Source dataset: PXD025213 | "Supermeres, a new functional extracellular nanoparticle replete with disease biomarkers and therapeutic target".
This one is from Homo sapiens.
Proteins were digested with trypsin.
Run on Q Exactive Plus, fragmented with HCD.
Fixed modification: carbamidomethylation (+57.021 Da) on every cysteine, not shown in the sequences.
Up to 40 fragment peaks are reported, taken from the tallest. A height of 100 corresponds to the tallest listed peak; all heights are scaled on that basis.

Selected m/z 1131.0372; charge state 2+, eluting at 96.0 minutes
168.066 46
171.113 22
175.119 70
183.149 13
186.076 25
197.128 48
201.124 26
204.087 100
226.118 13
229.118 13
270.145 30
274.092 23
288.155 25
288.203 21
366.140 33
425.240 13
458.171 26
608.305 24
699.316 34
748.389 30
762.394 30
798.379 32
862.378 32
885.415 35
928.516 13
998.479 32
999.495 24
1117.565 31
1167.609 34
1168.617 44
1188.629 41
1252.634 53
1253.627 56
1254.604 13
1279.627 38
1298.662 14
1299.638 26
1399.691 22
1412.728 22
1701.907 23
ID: [Delta:H(2)C(2)]-LGVENCYFPM[Oxidation]FVSQSALEK
Estimated confidence: tentative
Neutral mass: 2260.060 Da
Identified fragments: 197.128 = b2; 425.240 = b4; 699.316 = b6; 762.394 = y7; 862.378 = b7; 1188.629 = y11-CH4SO; 1252.634 = y11; 1253.627 = y11 iso1; 1399.691 = y12